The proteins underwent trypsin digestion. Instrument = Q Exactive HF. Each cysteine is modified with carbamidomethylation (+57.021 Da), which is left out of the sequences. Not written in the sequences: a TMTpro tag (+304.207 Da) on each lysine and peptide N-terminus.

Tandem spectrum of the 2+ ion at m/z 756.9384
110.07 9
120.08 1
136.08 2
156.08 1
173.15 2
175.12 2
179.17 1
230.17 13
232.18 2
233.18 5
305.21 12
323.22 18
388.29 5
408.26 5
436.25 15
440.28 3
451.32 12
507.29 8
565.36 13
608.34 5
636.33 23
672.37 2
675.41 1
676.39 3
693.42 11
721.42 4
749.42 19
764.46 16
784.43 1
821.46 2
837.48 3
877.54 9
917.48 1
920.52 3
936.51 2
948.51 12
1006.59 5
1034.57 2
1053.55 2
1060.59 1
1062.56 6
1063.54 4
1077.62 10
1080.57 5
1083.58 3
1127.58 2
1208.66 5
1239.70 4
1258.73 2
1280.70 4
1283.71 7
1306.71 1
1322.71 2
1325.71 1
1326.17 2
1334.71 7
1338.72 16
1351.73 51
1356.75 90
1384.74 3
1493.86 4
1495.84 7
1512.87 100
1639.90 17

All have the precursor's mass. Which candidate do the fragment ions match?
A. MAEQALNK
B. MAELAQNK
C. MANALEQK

Result: B, MAELAQNK. How many b and y ions does each candidate match? 10 for A, 13 for B and 6 for C.

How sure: 99%
Ions assigned: cleaved tag (305.21), a1+ (408.26), b1+ (436.25), y1+ (451.32), b2+ (507.29), y2+ (565.36), a3+ (608.34), b3+ (636.33), y3-H2O+ (675.41), y3-NH3+ (676.39), y3+ (693.42), a4+ (721.42), b4+ (749.42), y4+ (764.46), y5+ (877.54), a6+ (920.52), b6+ (948.51), y6+ (1006.59), y7-NH3+ (1060.59), b7+ (1062.56), y7+ (1077.62), parent+ (1512.87)